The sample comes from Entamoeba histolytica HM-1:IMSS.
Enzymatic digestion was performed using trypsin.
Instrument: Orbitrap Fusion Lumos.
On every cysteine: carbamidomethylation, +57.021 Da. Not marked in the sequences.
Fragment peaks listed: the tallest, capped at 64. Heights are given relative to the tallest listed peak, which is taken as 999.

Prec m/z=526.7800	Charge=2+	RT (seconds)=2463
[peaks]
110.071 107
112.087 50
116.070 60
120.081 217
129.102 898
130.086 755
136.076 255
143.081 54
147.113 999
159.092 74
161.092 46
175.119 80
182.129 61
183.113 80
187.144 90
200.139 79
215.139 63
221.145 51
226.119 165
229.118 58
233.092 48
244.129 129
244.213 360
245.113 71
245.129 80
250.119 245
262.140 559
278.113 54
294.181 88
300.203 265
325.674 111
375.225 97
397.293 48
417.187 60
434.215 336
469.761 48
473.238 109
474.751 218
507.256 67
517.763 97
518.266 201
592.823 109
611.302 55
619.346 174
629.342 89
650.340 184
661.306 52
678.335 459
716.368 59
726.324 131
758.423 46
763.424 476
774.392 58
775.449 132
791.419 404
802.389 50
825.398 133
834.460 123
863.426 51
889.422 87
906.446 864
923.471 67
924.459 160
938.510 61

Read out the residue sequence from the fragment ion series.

Neutral mass 1051.545 Da (precursor m/z 526.7800, 2+).

y series, C-terminal end first, starting from the mass of water plus a proton (19.018):
y1 147.113: +128.095 = K
y2 262.140: +115.027 = D
y3 375.225: +113.085 = L/I
y5 619.346: +244.121 = a gap, perhaps F + P, or L/I + M
y6 775.449: +156.103 = R
y7 938.510: +163.061 = Y
Beyond the last y ion, up to the whole peptide (MH+): 114.04 = N

b ladder (N-terminus first), start = proton (1.007):
b2 278.113: +277.106 = a gap, perhaps N + Y
b3 434.215: +156.102 = R
b5 678.335: +244.120 = a gap, perhaps F + P, or L/I + M
b6 791.419: +113.084 = L/I
b7 906.446: +115.027 = D
Subtracting water and the last b ion from MH+: 128.10 = K

So far the sequence reads NYR(244.120 Da)LDK, with masses in place of the unread parts. I and L are not distinguished.

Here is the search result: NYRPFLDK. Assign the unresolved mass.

244.120: PF, 244.121 by calculation
Whole peptide: calculated 1051.545 Da, measured 1051.545.

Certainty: 0.99
Fragment annotation: 147.113: y1 | 262.140: y2 | 375.225: y3 | 619.346: y5 | 775.449: y6 | 938.510: y7 | 469.761: y7^2 | 278.113: b2 | 434.215: b3 | 678.335: b5 | 791.419: b6 | 906.446: b7 | 129.102: y1-H2O | 130.086: y1-NH3 | 244.129: y2-H2O | 245.113: y2-NH3 | 758.423: y6-NH3 | 417.187: b3-NH3 | 661.306: b5-NH3 | 774.392: b6-NH3 | 889.422: b7-NH3 | 250.119: a2 | 650.340: a5 | 763.424: a6 | 518.266: precursor-NH3^2 | 229.118: internal LD | 245.129: internal PF | 473.238: internal PFLD | 112.087: immonium R-NH3 | 120.081: immonium F | 136.076: immonium Y